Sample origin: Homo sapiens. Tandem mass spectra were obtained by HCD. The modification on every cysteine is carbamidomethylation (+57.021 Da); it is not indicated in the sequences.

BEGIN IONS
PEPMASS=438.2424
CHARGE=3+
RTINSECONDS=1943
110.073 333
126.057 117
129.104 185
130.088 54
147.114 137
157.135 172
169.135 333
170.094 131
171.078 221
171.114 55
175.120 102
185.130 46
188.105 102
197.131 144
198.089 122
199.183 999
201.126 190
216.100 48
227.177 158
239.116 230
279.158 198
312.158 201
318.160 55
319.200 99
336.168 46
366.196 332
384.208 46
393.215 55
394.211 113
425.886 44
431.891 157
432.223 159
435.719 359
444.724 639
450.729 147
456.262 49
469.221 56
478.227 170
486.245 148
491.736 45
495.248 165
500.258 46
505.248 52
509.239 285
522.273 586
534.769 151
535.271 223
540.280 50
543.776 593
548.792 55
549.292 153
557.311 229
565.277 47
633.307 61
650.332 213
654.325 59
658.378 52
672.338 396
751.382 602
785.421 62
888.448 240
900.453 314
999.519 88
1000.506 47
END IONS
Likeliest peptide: LIPTHTQPSYR
P(correct): 99%
PTMs: none | Theoretical neutral mass: 1311.6935 Da | Cleavages seen: 7 of 10 | Measured neutral mass: 1311.705 Da
Peaks accounted for: 110.073 imm. H; 175.120 y1; 199.183 a2; 227.177 b2; 239.116 int. TH; 318.160 int. PTH-H2O; 336.168 int. PTH; 435.719 y7-H2O^2+; 444.724 y7^2+; 486.245 y8-H2O^2+; 495.248 y8^2+; 505.248 y4-NH3; 522.273 y4; 534.769 y9-H2O^2+; 543.776 y9^2+; 565.277 int. PTHTQ; 633.307 y5-NH3; 650.332 y5; 751.382 y6; 888.448 y7